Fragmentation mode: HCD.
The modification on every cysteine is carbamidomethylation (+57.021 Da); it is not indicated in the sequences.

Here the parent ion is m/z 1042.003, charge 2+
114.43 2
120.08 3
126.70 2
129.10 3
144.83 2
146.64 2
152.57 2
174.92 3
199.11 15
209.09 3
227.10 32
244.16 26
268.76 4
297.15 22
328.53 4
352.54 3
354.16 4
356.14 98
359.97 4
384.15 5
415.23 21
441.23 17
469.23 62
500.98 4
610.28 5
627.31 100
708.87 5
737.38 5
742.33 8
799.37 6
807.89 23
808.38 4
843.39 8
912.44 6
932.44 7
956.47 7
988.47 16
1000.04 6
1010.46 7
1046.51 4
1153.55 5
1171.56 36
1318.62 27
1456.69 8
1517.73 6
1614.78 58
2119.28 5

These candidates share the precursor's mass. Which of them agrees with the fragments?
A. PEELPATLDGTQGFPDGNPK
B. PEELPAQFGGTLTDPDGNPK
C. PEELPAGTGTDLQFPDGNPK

PEELPAQFGGTLTDPDGNPK, option B. Matched b and y ions by option: 10 for A, 16 for B and 10 for C.

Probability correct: 0.99
Identified fragments:
120.08 → imm(F)
129.10 → y1-H2O
199.11 → a2
209.09 → b2-H2O
227.10 → b2
244.16 → y2
297.15 → internal PAQ
356.14 → b3
384.15 → internal PDGN
415.23 → y4
441.23 → a4
469.23 → b4
610.28 → y6-NH3
627.31 → y6
742.33 → y7
799.37 → y16-NH3^2
807.89 → y16^2
843.39 → y8
912.44 → b8
956.47 → y9
1153.55 → y12-H2O
1171.56 → y12
1318.62 → y13
1456.69 → b14
1517.73 → y15
1614.78 → y16